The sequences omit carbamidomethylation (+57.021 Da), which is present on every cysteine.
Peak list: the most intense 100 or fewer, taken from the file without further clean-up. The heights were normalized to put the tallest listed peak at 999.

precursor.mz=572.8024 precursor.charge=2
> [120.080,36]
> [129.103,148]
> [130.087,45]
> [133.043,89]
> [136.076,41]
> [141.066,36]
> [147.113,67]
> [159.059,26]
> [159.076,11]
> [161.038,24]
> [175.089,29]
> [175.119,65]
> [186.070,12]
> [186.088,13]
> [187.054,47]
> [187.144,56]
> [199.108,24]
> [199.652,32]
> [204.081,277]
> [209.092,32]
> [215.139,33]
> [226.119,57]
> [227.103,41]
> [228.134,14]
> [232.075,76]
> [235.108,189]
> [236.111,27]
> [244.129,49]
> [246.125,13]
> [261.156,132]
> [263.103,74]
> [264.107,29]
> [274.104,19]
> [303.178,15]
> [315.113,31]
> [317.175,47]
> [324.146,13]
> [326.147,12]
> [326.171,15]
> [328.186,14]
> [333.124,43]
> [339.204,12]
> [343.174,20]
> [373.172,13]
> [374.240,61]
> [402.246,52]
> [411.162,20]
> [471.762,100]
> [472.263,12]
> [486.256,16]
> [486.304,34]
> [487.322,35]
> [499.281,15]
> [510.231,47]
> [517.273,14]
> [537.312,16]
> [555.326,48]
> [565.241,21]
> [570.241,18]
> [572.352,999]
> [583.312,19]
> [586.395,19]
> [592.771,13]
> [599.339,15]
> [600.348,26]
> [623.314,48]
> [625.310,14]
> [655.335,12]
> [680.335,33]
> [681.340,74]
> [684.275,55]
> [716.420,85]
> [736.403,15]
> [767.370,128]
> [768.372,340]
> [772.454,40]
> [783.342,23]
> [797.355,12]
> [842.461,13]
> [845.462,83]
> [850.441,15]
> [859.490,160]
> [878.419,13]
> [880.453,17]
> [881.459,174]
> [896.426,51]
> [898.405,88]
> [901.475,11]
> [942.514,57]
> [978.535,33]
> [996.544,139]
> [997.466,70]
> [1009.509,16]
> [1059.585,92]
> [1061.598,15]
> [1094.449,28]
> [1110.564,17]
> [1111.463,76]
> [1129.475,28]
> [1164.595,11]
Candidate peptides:
  MAPEVDELLK - 0.90
Mass error: +5.0 ppm
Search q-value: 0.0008
Order taken from the database: M1-A2, V5-L9
Peaks accounted for: 129.103 y1-H2O, 130.087 y1-NH3, 147.113 y1, 175.089 a2, 471.762 y8²⁺, 472.263 y8²⁺ isotope, 599.339 y5-H2O, 716.420 y6, 845.462 y7, 942.514 y8
Probably co-isolated: CATLSWHSADVLLNK, 3+, precursor 572.29. Ions: 232.075 b2, 261.156 y2, 333.124 b3, 374.240 y3, 487.322 y4, 586.395 y5, 772.454 y7, 859.490 y8, 996.544 y9, 1129.475 b10

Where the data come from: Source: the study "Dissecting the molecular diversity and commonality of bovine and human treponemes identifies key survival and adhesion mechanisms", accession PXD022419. Conditions of this sample: organism: Treponema phagedenis; material: cell pellet. Proteins were subjected to digestion with trypsin. Note that the instrument was Q Exactive.